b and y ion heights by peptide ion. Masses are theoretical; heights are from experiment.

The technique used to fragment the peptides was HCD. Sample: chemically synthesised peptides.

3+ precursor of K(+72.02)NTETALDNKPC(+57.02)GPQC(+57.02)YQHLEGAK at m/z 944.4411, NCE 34
<pre>
147.113: 21 y1
218.150: 23 y2
315.166: 100 b2
404.214: 23 y4
416.214: 50 b3
654.357: 68 y6
1316.100: 37 y23^2+
1444.674: 28 b12
</pre>

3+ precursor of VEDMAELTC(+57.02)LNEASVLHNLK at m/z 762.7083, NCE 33
<pre>
147.113: 11 y1
229.118: 61 b2
260.197: 8 y2
344.145: 100 b3
362.229: 1 y6^2+
374.240: 30 y3
405.745: 2 y7^2+
441.264: 1 y8^2+
475.186: 4 b4
511.299: 54 y4
546.223: 6 b5
562.807: 3 y10^2+
619.349: 3 y11^2+
624.383: 44 y5
675.265: 9 b6
699.364: 12 y12^2+
723.451: 17 y6
749.888: 19 y13^2+
788.349: 3 b7
806.430: 13 y14^2+
810.483: 43 y7
870.951: 12 y15^2+
881.520: 45 y8
889.397: 1 b8
906.470: 12 y16^2+
971.990: 3 y17^2+
1010.563: 25 y9
1029.503: 7 y18^2+
1049.428: 1 b9
1094.025: 2 y19^2+
1124.606: 67 y10
1237.690: 34 y11
1397.721: 34 y12
1498.768: 30 y13
1611.852: 8 y14
1740.895: 2 y15
1811.932: 1 y16
</pre>

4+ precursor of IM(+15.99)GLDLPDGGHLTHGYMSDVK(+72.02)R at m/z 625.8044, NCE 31
<pre>
175.119: 50 y1
261.127: 32 b2
318.148: 53 b3
343.167: 2 y8^3+
375.235: 20 y2
474.303: 30 y3
505.917: 11 y12^3+
514.247: 2 y8^2+
546.259: 27 b5
582.777: 2 y9^2+
589.330: 21 y4
614.625: 94 y16^3+
633.301: 11 y10^2+
652.320: 6 y17^3+
659.343: 12 b6
676.362: 32 y5
689.843: 7 y11^2+
690.662: 7 y18^3+
709.328: 13 b20^3+
728.357: 2 y19^3+
758.372: 8 y12^2+
786.883: 4 y13^2+
796.375: 9 y21^3+
807.403: 46 y6
815.394: 35 y14^2+
871.423: 2 b8
872.907: 24 y15^2+
921.434: 100 y16^2+
970.466: 12 y7
977.976: 13 y17^2+
1027.488: 26 y8
1035.489: 37 y18^2+
1120.542: 4 y20^2+
1164.547: 4 y9
1265.594: 21 y10
1378.678: 5 y11
</pre>

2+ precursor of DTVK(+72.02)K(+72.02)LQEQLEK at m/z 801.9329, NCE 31
<pre>
147.113: 69 y1
217.082: 37 b2
316.150: 28 b3
387.703: 2 y6^2+
389.239: 11 y3
415.237: 1 b6^2+
444.245: 17 y7^2+
516.266: 36 b4
517.298: 17 y4
543.787: 3 b8^2+
544.303: 9 y8^2+
607.817: 5 b9^2+
644.361: 55 y9^2+
646.341: 38 y5
716.383: 11 b5
774.399: 100 y6
887.483: 89 y7
1087.599: 88 y8
1287.715: 49 y9
1386.784: 2 y10
</pre>

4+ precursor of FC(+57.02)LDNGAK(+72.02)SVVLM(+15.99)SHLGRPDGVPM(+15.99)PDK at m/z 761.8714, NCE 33
<pre>
147.113: 71 y1
262.140: 6 y2
302.144: 3 y5^2+
359.193: 74 y3
489.721: 4 b8^2+
506.228: 5 y4
556.933: 4 y15^3+
592.790: 24 y11^2+
594.627: 17 y16^3+
603.281: 64 y5
627.650: 11 y17^3+
649.332: 13 y12^2+
660.673: 10 y18^3+
689.684: 17 y19^3+
707.282: 7 b6
717.862: 18 y13^2+
756.389: 22 y20^3+
759.371: 31 y7
761.378: 39 y14^2+
780.068: 5 y21^3+
799.075: 15 y22^3+
834.895: 43 y15^2+
837.089: 7 y23^3+
874.398: 5 y8
875.432: 8 y24^3+
891.437: 58 y16^2+
913.126: 12 y25^3+
940.971: 76 y17^2+
971.450: 11 y9
990.506: 32 y18^2+
1034.022: 100 y19^2+
1134.080: 32 y20^2+
1169.598: 7 y21^2+
1184.573: 11 y11
1198.109: 11 y22^2+
1255.130: 5 y23^2+
1297.657: 4 y12
1312.644: 7 y24^2+
</pre>

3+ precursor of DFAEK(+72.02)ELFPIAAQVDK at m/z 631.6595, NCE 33
<pre>
147.113: 14 y1
262.140: 12 y2
263.103: 18 b2
334.140: 8 b3
361.208: 15 y3
421.243: 38 y8^2+
463.182: 5 b4
489.267: 11 y4
494.777: 3 y9^2+
560.304: 20 y5
631.341: 100 y6
663.298: 10 b5
744.425: 25 y7
792.341: 23 b6
841.478: 85 y8
905.425: 11 b7
988.546: 8 y9
1052.494: 4 b8
1101.630: 4 y10
1230.673: 3 y11
</pre>

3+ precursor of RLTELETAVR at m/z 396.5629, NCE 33
<pre>
173.116: 1 y3^2+
175.119: 36 y1
186.124: 1 b3^2+
223.640: 1 y4^2+
270.192: 7 b2
274.187: 16 y2
345.224: 26 y3
371.240: 17 b3
409.224: 1 y7^2+
446.272: 56 y4
500.283: 100 b4
575.315: 26 y5
613.367: 25 b5
688.399: 3 y6
742.409: 8 b6
843.457: 1 b7
</pre>

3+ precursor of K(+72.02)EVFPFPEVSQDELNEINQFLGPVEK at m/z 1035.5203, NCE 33
<pre>
147.113: 9 y1
276.155: 21 y2
330.166: 43 b2
337.181: 3 b5^2+
429.234: 74 b3
472.277: 47 y4
529.298: 100 y5
576.303: 25 b4
642.382: 36 y6
673.356: 14 b5
789.451: 33 y7
820.424: 34 b6
917.509: 12 y8
1031.552: 41 y9
1046.519: 10 b8
1144.636: 22 y10
1145.588: 21 b9
1232.620: 4 b10
1273.679: 8 y11
1387.722: 18 y12
1500.806: 4 y13
1604.748: 4 b13
</pre>

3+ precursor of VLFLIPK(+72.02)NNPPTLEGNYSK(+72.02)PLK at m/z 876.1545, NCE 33
<pre>
147.113: 40 y1
213.160: 87 b2
260.197: 17 y2
357.250: 78 y3
360.228: 100 b3
473.312: 61 b4
557.366: 15 y4
644.398: 18 y5
758.406: 64 y13^2+
807.461: 10 y6
921.504: 10 y7
978.525: 43 y8
1021.034: 14 y17^2+
1107.568: 30 y9
1220.652: 18 y10
1418.753: 34 y12
1515.805: 56 y13
</pre>

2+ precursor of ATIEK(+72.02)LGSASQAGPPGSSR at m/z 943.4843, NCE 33
<pre>
173.092: 2 b2
175.119: 6 y1
262.151: 3 y2
286.176: 1 b3
406.204: 3 y4
415.219: 5 b4
503.257: 4 y5
600.310: 17 y6
615.335: 5 b5
657.331: 22 y7
728.369: 10 y8
856.427: 7 y9
856.429: 7 b18^2+
857.442: 2 y17^2+
943.509: 100 b9
1014.496: 13 y11
1101.528: 16 y12
1158.550: 64 y13
1271.634: 35 y14
1471.750: 7 y15
1600.792: 4 y16
</pre>

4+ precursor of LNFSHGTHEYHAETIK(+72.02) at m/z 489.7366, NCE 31
<pre>
110.071: 100 y1^2+
217.136: 7 y3^2+
228.134: 78 b2
375.203: 7 b3
379.185: 3 b7^2+
396.181: 1 b10^3+
441.867: 3 b11^3+
447.714: 1 b8^2+
498.904: 78 y12^3+
527.915: 51 y13^3+
531.759: 12 y8^2+
576.937: 75 y14^3+
600.288: 15 y9^2+
614.952: 99 y15^3+
650.812: 13 y10^2+
656.315: 1 b6
679.323: 69 y11^2+
747.852: 41 y12^2+
791.368: 63 y13^2+
864.902: 8 y14^2+
894.422: 1 b8
1062.510: 8 y8
1199.569: 2 y9
1357.638: 3 y11
</pre>